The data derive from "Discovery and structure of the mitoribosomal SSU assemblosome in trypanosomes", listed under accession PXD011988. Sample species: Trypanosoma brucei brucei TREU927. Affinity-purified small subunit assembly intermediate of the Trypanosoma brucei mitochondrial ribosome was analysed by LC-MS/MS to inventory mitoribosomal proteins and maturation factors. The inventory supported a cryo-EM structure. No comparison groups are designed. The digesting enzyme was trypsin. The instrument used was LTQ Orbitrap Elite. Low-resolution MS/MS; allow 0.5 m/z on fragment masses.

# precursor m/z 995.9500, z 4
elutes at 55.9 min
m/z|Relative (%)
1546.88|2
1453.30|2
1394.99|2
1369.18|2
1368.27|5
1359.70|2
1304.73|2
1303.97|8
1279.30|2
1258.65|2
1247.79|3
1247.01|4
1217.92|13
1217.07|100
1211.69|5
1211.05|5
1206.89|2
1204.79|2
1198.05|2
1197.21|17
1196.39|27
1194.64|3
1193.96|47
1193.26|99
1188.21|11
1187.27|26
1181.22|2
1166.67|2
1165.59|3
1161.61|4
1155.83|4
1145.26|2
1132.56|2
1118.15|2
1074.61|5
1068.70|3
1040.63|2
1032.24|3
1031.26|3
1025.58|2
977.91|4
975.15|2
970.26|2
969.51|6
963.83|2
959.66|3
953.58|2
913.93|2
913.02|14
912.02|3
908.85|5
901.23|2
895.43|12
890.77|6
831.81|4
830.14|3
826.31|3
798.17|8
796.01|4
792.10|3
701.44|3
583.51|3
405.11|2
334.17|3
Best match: FWAPQMEWGIENTPSQEQYQEHVPDTTDADFRK (99%)
Modifications: none
Error: -1.0 ppm
Bond coverage: 7 of 32
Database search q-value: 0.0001
Taxon: Trypanosoma brucei
Order not shown by the fragments: F1-W2, P4-I10, E11-T13, P14-Y19, Q20-E21, H22-V23, P24-K33
Peak labels:
334.17 b2
405.11 b3
583.51 y10^2
701.44 y12^2
830.14 y14^2
1165.59 y10
1166.67 y10 M+1
1193.26 y30^3
1196.39 y20^2
1368.27 y23^2